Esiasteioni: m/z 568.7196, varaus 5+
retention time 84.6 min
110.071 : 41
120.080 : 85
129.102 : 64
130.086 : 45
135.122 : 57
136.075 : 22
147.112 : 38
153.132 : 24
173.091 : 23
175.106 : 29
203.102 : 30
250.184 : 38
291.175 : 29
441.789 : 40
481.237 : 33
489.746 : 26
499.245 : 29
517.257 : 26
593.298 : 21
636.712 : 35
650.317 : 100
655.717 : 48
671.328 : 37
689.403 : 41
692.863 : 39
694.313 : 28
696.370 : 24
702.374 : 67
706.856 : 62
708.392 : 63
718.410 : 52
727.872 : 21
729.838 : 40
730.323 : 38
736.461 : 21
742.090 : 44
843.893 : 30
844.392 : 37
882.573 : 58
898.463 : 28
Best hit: TTTAAAVASTGPSSRSPSTLLPKKPTAIK (good)
Chemical formula: C123H215N35O41
Calculated monoisotopic mass: 2838.5815 Da
Error: -7.0 ppm
Matched intensity: 36%
Protein match: Microtubule-associated protein 4 (MAP4, P27816)
Neutral mass: 2838.562 Da
Order taken from the database: T3-A6, P12-L21, P22-I28
Ion assignments: 129.102 -> y1-H2O, 130.086 -> y1-NH3, 147.112 -> y1, 175.106 -> a2, 203.102 -> b2, 441.789 -> y8^2, 499.245 -> b6-H2O, 517.257 -> b6, 636.712 -> y18^3, 655.717 -> y19^3, 689.403 -> y20^3, 718.410 -> y21^3, 742.090 -> y22^3, 882.573 -> y8

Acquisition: The biological material was derived from Homo sapiens. Proteolytic enzyme: trypsin. These are HCD spectra.